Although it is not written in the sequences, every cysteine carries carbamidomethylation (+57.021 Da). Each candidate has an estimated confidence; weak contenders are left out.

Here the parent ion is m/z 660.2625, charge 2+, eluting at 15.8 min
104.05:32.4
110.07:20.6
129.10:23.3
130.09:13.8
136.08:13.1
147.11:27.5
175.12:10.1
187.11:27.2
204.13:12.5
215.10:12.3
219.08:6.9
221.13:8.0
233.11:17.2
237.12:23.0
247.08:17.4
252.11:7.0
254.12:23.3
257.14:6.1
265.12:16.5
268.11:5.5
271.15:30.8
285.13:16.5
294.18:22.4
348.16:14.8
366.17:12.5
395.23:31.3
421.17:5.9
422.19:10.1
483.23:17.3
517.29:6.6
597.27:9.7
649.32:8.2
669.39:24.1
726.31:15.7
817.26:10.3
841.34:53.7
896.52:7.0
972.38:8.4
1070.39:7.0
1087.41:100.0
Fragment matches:
- y2 +VD, 233.11
- b2 +NR, 271.15
- b4 +PD, 483.23
- b5 +N, 597.27
- b6 +E, 726.31
- b7 +D, 841.34
- b7++, 421.17
- b8 +M, 972.38
- b9 +D, 1087.41
- y2-H2O, 215.10
- b2-NH3, 254.12
- b9-NH3, 1070.39
- int(DM-CO), 219.08
- int(DM), 247.08
- imm(M), 104.05
Interpretation: NRPDNEDMDVD
How sure: confident
Mods: none
Calculated monoisotopic mass: 1318.5096 Da
Matched intensity: 49%
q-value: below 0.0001
Neutral mass: 1318.510 Da
Likely also present: FHHNIPPSALGK [z=2] - y1 147.11, y2 204.13, b2 285.13, b3 422.19, b5 649.32, y7 669.39, y9 896.52

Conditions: Digestion protease: trypsin. Which fragmentation method? HCD.